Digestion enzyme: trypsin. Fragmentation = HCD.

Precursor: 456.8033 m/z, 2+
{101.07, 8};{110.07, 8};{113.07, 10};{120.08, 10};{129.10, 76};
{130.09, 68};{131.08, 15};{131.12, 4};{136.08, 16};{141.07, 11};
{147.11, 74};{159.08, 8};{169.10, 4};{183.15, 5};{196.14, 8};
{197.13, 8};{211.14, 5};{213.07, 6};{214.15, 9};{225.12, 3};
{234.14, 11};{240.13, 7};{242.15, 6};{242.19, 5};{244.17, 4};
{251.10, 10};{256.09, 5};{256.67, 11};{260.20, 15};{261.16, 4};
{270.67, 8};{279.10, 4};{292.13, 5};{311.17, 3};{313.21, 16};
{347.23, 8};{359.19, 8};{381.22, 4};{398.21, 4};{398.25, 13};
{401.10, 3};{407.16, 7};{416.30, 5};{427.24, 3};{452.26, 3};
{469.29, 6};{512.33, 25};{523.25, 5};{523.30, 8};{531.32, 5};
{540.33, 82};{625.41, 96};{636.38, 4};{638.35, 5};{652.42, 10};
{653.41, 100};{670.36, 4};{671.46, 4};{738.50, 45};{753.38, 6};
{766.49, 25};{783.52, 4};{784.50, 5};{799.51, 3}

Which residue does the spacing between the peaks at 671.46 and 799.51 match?
The step is 128.05; glutamine (Q) has residue mass 128.06 and matches it.

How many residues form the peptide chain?
A total of 8 residues.

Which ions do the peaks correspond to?
147.11 y1 +K | 260.20 y2 +L | 671.46 y6 | 799.51 y7 +Q | 242.15 b2 +LQ | 398.25 b3 +R | 469.29 b4 +A | 540.33 b5 +A | 270.67 b5^2+ | 653.41 b6 +I | 766.49 b7 +L | 129.10 y1-H2O | 130.09 y1-NH3 | 242.19 y2-H2O | 225.12 b2-NH3 | 381.22 b3-NH3 | 452.26 b4-NH3 | 523.30 b5-NH3 | 636.38 b6-NH3 | 214.15 a2 | 512.33 a5 | 625.41 a6 | 738.50 a7 | 427.24 int QRAA | 101.07 immonium Q

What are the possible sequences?
LQRAAILK - high

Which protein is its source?
Large ribosomal subunit protein eL14 (Rpl14, Q9CR57), residues 130 to 137; number of other genes with the same peptide: 1.

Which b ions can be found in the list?
b2, b3, b4, b5, b6 and b7.

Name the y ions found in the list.
y1, y2, y6 and y7.